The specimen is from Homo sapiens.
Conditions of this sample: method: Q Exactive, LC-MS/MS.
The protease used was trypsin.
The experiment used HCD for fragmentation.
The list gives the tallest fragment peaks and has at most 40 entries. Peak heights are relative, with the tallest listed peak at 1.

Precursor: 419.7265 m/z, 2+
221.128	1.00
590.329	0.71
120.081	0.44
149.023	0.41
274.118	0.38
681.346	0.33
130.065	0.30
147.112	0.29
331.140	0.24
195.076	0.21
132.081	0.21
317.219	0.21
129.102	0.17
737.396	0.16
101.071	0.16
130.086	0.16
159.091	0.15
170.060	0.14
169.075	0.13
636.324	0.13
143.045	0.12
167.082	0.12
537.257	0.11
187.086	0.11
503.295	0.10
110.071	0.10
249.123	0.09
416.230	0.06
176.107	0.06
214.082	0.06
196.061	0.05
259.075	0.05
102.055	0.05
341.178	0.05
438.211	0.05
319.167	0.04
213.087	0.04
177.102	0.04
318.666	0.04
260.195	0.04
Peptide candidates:
- TFSWGIK [99%]
Error: -0.1 ppm
Protein match: Nucleotide sugar transporter SLC35D1 (SLC35D1, Q9NTN3)
Protein positions: 157-163
Observed mass: 837.438 Da
Ion assignments: 147.112 is y1 | 260.195 is y2 | 317.219 is y3 | 503.295 is y4 | 590.329 is y5 | 737.396 is y6 | 249.123 is b2 | 129.102 is y1-H2O | 130.086 is y1-NH3 | 221.128 is a2 | 274.118 is internal-SW | 331.140 is internal-SWG | 120.081 is Imm-F | 159.091 is Imm-W